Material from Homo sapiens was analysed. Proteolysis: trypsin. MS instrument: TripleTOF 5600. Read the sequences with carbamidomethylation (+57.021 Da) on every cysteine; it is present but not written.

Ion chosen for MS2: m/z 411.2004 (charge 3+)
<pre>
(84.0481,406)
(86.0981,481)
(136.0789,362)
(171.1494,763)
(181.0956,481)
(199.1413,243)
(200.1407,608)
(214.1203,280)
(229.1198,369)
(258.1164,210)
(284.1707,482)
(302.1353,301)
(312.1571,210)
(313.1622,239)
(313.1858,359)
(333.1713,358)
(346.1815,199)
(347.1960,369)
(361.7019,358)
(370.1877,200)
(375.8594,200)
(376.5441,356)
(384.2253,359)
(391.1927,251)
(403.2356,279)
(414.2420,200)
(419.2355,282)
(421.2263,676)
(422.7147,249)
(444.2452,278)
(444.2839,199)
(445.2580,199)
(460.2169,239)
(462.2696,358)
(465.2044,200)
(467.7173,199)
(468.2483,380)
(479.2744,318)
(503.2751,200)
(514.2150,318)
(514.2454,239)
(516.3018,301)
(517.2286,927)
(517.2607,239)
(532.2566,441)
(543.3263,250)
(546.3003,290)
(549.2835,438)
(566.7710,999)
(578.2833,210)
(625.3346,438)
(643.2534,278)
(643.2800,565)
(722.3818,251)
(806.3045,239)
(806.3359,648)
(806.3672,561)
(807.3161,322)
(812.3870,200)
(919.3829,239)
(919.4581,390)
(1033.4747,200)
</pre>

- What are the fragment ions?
  566.7710 (y9^2), 517.2286 (y8^2), 171.1494 (a2), 806.3359 (y6), 643.2800 (y5), 284.1707 (y2), 86.0981 (imm L/I), 136.0789 (imm Y), 313.1858 (b3), 199.1413 (b2), 460.2169 (y7^2), 1033.4747 (y8)

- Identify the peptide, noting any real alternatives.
  VVNLYEDDHK
ID confidence: 98%

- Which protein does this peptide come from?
  Pappalysin-1 (PAPPA, Q13219), residues 357 to 366.